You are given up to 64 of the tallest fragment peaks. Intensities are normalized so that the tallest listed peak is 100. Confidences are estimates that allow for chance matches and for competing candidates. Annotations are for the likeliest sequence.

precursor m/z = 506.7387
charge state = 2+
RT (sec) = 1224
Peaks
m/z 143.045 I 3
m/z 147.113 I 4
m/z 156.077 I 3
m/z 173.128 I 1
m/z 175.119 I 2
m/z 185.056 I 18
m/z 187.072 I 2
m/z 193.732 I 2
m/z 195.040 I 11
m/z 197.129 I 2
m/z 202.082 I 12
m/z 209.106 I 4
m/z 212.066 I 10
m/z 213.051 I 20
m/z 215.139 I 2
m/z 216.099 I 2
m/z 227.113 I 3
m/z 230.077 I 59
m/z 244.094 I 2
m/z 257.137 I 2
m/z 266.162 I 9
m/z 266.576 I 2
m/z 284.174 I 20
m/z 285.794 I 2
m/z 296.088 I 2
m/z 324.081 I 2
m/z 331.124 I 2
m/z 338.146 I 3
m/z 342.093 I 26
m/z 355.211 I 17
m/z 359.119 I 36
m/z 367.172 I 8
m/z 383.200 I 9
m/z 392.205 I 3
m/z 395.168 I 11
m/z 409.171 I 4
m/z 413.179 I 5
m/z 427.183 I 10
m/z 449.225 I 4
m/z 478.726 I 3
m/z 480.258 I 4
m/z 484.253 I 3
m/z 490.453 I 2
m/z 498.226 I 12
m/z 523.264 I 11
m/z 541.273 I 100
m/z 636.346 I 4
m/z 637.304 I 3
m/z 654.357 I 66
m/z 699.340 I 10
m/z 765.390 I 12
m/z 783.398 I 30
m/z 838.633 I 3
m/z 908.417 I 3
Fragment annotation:
147.113,y1
284.174,y2
355.211,y3
484.253,y4
541.273,y5
654.357,y6
783.398,y7
392.205,y7++
449.225,y8++
230.077,b2
359.119,b3
266.162,y2-H2O
523.264,y5-H2O
636.346,y6-H2O
765.390,y7-H2O
383.200,y7-H2O++
212.066,b2-H2O
213.051,b2-NH3
342.093,b3-NH3
202.082,a2
331.124,a3
498.226,precursor-NH3++
187.072,internal-GE
209.106,internal-AH
216.099,internal-NE-CO
244.094,internal-NE
338.146,internal-EAH
395.168,internal-GEAH
Likeliest peptide: DNELGEAHK - 0.99
Theoretical neutral mass: 1011.4621 Da | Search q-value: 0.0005 | Precursor neutral mass: 1011.463 Da | Order not shown by the fragments: none

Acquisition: The sample was prepared from Arabidopsis thaliana. Proteolysis: trypsin.